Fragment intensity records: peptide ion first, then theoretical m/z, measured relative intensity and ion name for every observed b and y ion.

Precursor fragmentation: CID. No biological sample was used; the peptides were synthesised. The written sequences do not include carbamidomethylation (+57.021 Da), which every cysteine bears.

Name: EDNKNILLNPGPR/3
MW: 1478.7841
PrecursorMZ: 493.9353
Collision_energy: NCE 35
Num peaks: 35
165.1002 1 y3++
175.1190 1 y1+
213.6266 17 y4++
244.1110 1 b4++
245.0768 1 b2+
270.6481 14 y5++
272.1717 4 y2+
301.1324 1 b5++
327.1901 12 y6++
329.1932 7 y3+
357.6745 4 b6++
359.1198 1 b3+
383.7321 5 y7++
414.2165 15 b7++
426.2459 100 y4+
440.2742 2 y8++
470.7585 24 b8++
487.2147 1 b4+
497.2956 1 y9++
527.7800 36 b9++
540.2889 55 y5+
561.3431 1 y10++
576.3064 2 b10++
601.2576 1 b5+
604.8171 2 b11++
618.3646 5 y11++
653.3435 46 b12++
653.3729 46 y6+
675.8781 2 y12++
714.3417 14 b6+
766.4570 4 y7+
827.4258 14 b7+
879.5411 1 y8+
940.5098 5 b8+
1054.5527 2 b9+

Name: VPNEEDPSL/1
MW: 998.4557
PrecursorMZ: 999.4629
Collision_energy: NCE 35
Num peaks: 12
311.1714 1 b3+
316.1867 3 y3+
431.2137 2 y4+
440.2140 6 b4+
560.2562 1 y5+
569.2566 10 b5+
684.2835 100 b6+
689.2988 1 y6+
781.3363 1 b7+
803.3417 3 y7+
868.3683 7 b8+
900.3945 10 y8+

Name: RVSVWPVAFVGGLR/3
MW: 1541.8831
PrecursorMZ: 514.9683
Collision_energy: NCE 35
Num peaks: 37
172.1080 1 b3++
173.1159 1 y3++
175.1190 7 y1+
221.6423 1 b4++
251.1608 2 y5++
256.1768 1 b2+
288.2030 40 y2+
314.6819 5 b5++
324.6950 7 y6++
343.2088 1 b3+
345.2245 16 y3+
360.2136 11 y7++
363.2083 24 b6++
402.2459 84 y4+
409.7478 4 y8++
412.7425 43 b7++
442.2773 5 b4+
448.2610 52 b8++
458.2742 31 y9++
501.3144 37 y5+
521.7953 10 b9++
551.3138 5 y10++
571.3295 100 b10++
599.8402 38 b11++
628.3510 43 b12++
628.3566 43 b5+
644.3641 7 y12++
648.3828 29 y6+
684.8929 11 b13++
693.8983 2 y13++
719.4199 25 y7+
725.4093 1 b6+
818.4883 5 y8+
824.4777 9 b7+
895.5148 8 b8+
915.5411 3 y9+
1042.5833 5 b9+

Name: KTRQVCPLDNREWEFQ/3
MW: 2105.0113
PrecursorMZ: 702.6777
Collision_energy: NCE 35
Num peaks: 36
230.1499 1 b2+
294.1448 8 y2+
386.2510 1 b3+
387.2080 4 b6++
423.1874 1 y3+
435.7343 1 b7++
447.7089 1 y6++
492.2764 5 b8++
514.3096 1 b4+
549.7899 13 b9++
562.2438 1 y8++
606.8113 1 b10++
609.2667 2 y4+
613.3780 2 b5+
618.7858 1 y9++
667.3122 5 y10++
684.8619 8 b11++
738.3093 1 y5+
747.3275 1 y11++
749.3832 8 b12++
773.4087 1 b6+
842.4229 18 b13++
870.4614 1 b7+
894.4105 1 y6+
906.9442 80 b14++
938.9416 2 y14++
980.4783 100 b15++
983.5455 1 b8+
989.4655 11 y15++
1008.4534 7 y7+
1098.5724 2 b9+
1123.4803 5 y8+
1212.6154 1 b10+
1236.5643 1 y9+
1333.6172 3 y10+
1493.6478 1 y11+

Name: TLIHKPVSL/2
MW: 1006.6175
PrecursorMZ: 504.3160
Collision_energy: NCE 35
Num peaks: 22
215.1390 27 b2+
219.1339 9 y2+
233.1446 1 b4++
272.1787 1 y5++
297.1921 1 b5++
318.2024 2 y3+
328.2231 5 b3+
340.7081 32 y6++
345.7185 1 b6++
397.2502 100 y7++
415.2551 13 y4+
438.7687 17 b8++
453.7922 8 y8++
465.2820 15 b4+
543.3501 35 y5+
593.3770 8 b5+
680.4090 61 y6+
690.4297 1 b6+
789.4981 14 b7+
793.4930 29 y7+
876.5302 2 b8+
906.5771 1 y8+

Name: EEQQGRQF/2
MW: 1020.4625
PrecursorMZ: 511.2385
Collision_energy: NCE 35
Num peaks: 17
166.0863 33 y1+
259.0925 12 b2+
294.1448 67 y2+
318.1666 8 y5++
364.6697 36 b6++
382.1959 86 y6++
387.1510 16 b3+
428.6990 94 b7++
446.7172 9 y7++
450.2459 52 y3+
507.2674 79 y4+
572.2311 2 b5+
635.3260 100 y5+
728.3322 43 b6+
763.3846 28 y6+
856.3907 10 b7+
892.4272 1 y7+

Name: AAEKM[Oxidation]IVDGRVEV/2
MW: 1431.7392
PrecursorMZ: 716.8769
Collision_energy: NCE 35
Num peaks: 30
247.1288 1 y2+
272.1241 2 b3+
346.1973 1 y3+
380.2071 1 b7++
387.2112 1 y7++
400.2191 7 b4+
466.2313 1 b9++
502.2984 4 y4+
517.2710 2 y9++
544.2819 16 b10++
547.2545 10 b5+
559.3198 100 y5+
581.3184 23 y10++
593.8161 26 b11++
645.8397 16 y11++
658.3373 58 b12++
660.3385 15 b6+
674.3468 34 y6+
681.3583 8 y12++
759.4069 15 b7+
773.4152 44 y7+
874.4339 61 b8+
886.4993 42 y8+
931.4553 1 b9+
1033.5347 43 y9+
1087.5564 3 b10+
1161.6296 3 y10+
1186.6249 2 b11+
1290.6722 1 y11+
1315.6675 1 b12+

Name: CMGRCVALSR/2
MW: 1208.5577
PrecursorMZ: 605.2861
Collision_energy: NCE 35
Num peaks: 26
175.1190 14 y1+
262.1510 21 y2+
273.1739 2 y5++
292.0784 10 b2+
333.1194 3 b5++
349.0999 12 b3+
353.1892 3 y6++
375.2350 24 y3+
382.6537 8 b6++
418.1722 12 b7++
431.2398 7 y7++
446.2722 53 y4+
459.7505 13 y8++
474.7143 13 b8++
505.2010 37 b4+
518.2303 15 b9++
525.2708 16 y9++
545.3406 37 y5+
665.2316 13 b5+
705.3712 100 y6+
764.3000 32 b6+
835.3372 62 b7+
861.4724 7 y7+
918.4938 3 y8+
948.4212 90 b8+
1035.4532 75 b9+

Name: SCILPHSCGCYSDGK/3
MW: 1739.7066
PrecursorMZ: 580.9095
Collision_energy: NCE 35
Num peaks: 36
204.1343 1 y2+
248.0699 11 b2+
285.1319 1 y5++
319.1612 1 y3+
354.6785 1 b6++
361.1540 5 b3+
365.1472 1 y6++
398.1945 1 b7++
406.1932 1 y4+
473.6733 1 y8++
474.2381 2 b4+
478.2099 1 b8++
506.7206 1 b9++
517.1893 1 y9++
569.2566 3 y5+
571.2908 10 b5+
585.7188 1 y10++
586.7359 1 b10++
634.2452 20 y11++
668.2676 1 b11++
690.7872 27 y12++
708.3497 1 b6+
711.7836 1 b12++
729.2872 1 y6+
747.3292 100 y13++
769.2971 3 b13++
786.3087 1 y7+
795.3818 1 b7+
827.3445 1 y14++
946.3394 1 y8+
955.4124 1 b8+
1012.4339 1 b9+
1033.3713 1 y9+
1170.4303 1 y10+
1172.4646 1 b10+
1267.4830 1 y11+

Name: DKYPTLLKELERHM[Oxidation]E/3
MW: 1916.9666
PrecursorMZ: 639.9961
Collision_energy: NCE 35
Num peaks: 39
204.0999 1 b3++
216.5810 1 y3++
244.1292 4 b2+
294.6316 1 y4++
295.0958 2 y2+
303.1501 1 b5++
359.1529 1 y5++
407.1925 12 b3+
416.2342 1 b7++
432.1548 2 y3+
480.2162 1 y7++
480.2816 1 b8++
504.2453 3 b4+
544.2637 3 y8++
588.2559 4 y4+
600.8057 2 y9++
601.3450 15 b10++
605.2930 5 b5+
657.3477 1 y10++
665.8663 1 b11++
707.8716 3 y11++
717.2985 3 y5+
718.3770 2 b6+
756.3979 100 y12++
812.4463 5 b13++
830.3825 5 y6+
831.4611 3 b7+
837.9296 76 y13++
885.9640 5 b14++
959.4251 3 y7+
959.5560 3 b8+
1087.5200 1 y8+
1088.5986 1 b9+
1200.6041 1 y9+
1201.6827 1 b10+
1313.6882 1 y10+
1330.7253 1 b11+
1414.7358 1 y11+
1486.8264 1 b12+

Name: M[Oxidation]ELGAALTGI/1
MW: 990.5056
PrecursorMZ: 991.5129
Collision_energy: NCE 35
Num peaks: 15
277.0853 1 b2+
290.1711 1 y3+
390.1693 8 b3+
403.2551 2 y4+
447.1908 2 b4+
474.2922 3 y5+
518.2279 12 b5+
545.3293 3 y6+
589.2650 40 b6+
602.3508 11 y7+
702.3491 86 b7+
715.4349 23 y8+
803.3968 100 b8+
844.4775 2 y9+
860.4182 41 b9+

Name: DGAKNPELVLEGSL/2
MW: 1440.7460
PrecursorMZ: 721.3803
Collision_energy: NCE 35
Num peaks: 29
219.1339 1 y2+
244.0928 1 b3+
276.1554 5 y3+
356.6667 1 b7++
372.1878 2 b4+
405.1980 12 y4+
413.2087 1 b8++
462.7429 8 b9++
486.2307 11 b5+
518.2820 67 y5+
519.2849 23 b10++
583.8062 23 b11++
599.8375 10 y11++
612.3170 17 b12++
617.3505 21 y6+
655.8329 41 b13++
663.8668 5 y13++
712.3260 47 b7+
730.4345 3 y7+
825.4101 29 b8+
859.4771 1 y8+
924.4785 100 b9+
956.5299 11 y9+
1037.5626 36 b10+
1070.5729 5 y10+
1166.6052 18 b11+
1198.6677 3 y11+
1223.6266 4 b12+
1310.6587 1 b13+